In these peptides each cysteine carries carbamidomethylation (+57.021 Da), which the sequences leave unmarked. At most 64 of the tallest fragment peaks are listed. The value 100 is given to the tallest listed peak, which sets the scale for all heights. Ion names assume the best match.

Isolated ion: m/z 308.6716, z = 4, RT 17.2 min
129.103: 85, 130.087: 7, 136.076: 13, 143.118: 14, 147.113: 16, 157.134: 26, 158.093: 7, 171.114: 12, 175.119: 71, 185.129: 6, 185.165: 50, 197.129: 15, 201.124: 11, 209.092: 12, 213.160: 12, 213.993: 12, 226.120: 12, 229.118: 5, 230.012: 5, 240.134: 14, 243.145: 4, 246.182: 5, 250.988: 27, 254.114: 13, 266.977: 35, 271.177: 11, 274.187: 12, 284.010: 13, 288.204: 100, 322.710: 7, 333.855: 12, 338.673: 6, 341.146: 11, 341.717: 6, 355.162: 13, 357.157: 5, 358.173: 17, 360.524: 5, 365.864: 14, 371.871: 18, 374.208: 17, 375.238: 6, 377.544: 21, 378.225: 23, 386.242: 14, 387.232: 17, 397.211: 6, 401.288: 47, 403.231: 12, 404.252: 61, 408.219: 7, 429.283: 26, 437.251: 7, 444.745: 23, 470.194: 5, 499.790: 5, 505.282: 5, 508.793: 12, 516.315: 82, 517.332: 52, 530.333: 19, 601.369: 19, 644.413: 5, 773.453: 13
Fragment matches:
  288.204 y2
  516.315 y4
  175.119 y1
  401.288 y3
  378.225 y6-H2O(2+)
  444.745 y7(2+)
  377.544 y9(3+)
  387.232 y6(2+)
  358.173 internal NKD
  773.453 y6
  508.793 y8(2+)
  271.177 y2-NH3
  322.710 y5(2+)
  158.093 y1-NH3
  499.790 y8-H2O(2+)
  644.413 y5
Best match: TNKDEKDILR
Conf.: 99%
Next best: nothing close
Mods: none | Intensity explained: 37% | From protein: 28S rRNA (cytosine(4447)-C(5))-methyltransferase (NOP2, P46087) | Position in protein: 477-486 | Species: Homo sapiens

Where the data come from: Biological source: Homo sapiens. Digestion protease: trypsin. Ion dissociation was performed by HCD.